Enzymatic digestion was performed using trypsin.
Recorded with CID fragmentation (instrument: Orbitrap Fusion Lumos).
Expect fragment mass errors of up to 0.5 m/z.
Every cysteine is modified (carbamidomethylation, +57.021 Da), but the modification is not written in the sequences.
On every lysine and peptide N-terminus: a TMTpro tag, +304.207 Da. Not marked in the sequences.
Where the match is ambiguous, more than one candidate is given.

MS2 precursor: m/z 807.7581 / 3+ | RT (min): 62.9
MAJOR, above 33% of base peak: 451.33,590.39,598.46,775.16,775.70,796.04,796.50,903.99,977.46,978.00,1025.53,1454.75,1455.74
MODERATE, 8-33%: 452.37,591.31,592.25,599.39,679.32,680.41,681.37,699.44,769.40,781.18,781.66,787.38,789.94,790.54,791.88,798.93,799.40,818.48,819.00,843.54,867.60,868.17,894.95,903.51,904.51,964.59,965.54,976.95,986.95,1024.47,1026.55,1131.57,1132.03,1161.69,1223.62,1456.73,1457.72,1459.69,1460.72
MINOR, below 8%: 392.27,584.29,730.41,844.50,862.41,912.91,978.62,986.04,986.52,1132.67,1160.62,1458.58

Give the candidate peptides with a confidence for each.
#1 SAESPTSPVTSETGSTFK: 99%

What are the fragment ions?
mz,ion
392.27,b1
451.33,y1
452.37,y1+i
598.46,y2
599.39,y2+i
679.32,b4
699.44,y3
730.41,b12-H2O²⁺
769.40,y4-NH3
781.18,b13-H2O²⁺
789.94,b13²⁺
818.48,b14²⁺
843.54,y5
862.41,b15²⁺
903.51,b16-H2O²⁺
912.91,b16²⁺
964.59,b7
965.54,b7+i
976.95,b17-H2O²⁺
986.04,b17²⁺
1459.69,b12-H2O

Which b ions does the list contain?
b1, b4, b7, b13, b14, b15, b16 and b17.